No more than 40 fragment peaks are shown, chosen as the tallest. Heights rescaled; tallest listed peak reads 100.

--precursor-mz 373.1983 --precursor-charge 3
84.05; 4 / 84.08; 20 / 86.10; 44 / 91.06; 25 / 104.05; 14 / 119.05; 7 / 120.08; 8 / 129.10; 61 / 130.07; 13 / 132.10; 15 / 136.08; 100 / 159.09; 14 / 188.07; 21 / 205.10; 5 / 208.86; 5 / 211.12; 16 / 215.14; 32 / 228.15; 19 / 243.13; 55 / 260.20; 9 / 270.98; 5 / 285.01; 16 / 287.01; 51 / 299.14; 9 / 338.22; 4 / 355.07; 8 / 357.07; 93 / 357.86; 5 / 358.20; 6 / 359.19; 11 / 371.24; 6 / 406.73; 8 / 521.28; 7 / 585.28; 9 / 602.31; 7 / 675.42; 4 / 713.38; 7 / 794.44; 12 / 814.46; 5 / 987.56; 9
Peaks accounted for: 205.10 is y(1), 228.15 is b(2), 359.19 is b(3), 585.28 is b(5), 713.38 is b(6), 406.73 is b(7) 2+, 211.12 is b(2)-NH3, 794.44 is b(7)-H2O, 84.05 is E-H2O immonium, 84.08 is K-NH3 immonium, 104.05 is M immonium, 159.09 is W immonium
Candidate: ARMPEKVTW
Assignment confidence: 0.90
PTMs: none; Bond coverage: 6 of 8; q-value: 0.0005; Taxon: Homo sapiens

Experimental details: The sample was prepared from Homo sapiens. The sample: material: ovarian tumor tissue; clinical group: high-grade serous ovarian carcinoma; extract: MHC class I immunoprecipitated peptides (W6/32). Protease digestion: not performed. Note that the instrument was Q Exactive HF.